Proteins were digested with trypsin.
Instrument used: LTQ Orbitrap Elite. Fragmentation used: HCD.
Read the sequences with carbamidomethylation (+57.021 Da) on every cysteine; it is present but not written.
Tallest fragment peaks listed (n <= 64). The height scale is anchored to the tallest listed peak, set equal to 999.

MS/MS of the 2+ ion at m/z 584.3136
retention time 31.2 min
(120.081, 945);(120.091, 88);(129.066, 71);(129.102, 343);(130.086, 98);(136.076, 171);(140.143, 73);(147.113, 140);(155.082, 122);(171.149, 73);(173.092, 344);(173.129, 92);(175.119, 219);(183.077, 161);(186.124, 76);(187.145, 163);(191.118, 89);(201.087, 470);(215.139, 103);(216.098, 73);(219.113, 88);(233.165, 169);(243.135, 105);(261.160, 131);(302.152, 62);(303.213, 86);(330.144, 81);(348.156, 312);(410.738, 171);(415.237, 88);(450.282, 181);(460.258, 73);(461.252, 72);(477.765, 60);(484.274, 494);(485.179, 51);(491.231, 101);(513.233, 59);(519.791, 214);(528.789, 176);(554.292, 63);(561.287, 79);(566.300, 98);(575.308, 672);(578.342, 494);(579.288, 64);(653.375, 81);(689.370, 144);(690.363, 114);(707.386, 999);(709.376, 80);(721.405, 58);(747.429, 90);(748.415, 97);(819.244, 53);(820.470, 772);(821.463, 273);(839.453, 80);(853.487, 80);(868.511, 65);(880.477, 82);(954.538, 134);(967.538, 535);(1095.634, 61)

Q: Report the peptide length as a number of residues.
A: It contains 9 residues.

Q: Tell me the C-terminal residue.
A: Lysine, symbol K.

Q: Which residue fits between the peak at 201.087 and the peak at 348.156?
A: Measured gap 147.069 versus residue mass 147.068: a match to phenylalanine (F).

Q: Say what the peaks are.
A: {"F immonium": 120.08, "y1-H2O": 129.10, "y1-NH3": 130.09, "y1": 147.11, "a2": 173.09, "b2-H2O": 183.08, "int AF-CO": 191.12, "b2": 201.09, "int LE-CO": 215.14, "int AF": 219.11, "int FL-CO": 233.17, "int LE": 243.14, "int FL": 261.16, "y2": 303.21, "b3-H2O": 330.14, "b3": 348.16, "y6²⁺": 410.74, "y3": 450.28, "y7²⁺": 484.27, "y8²⁺": 519.79, "precursor-H2O²⁺": 575.31, "y4": 578.34, "y5-H2O": 689.37, "y5-NH3": 690.36, "y5": 707.39, "y6": 820.47, "y7": 967.54}

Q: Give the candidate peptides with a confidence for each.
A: EAFLEQFRK 99%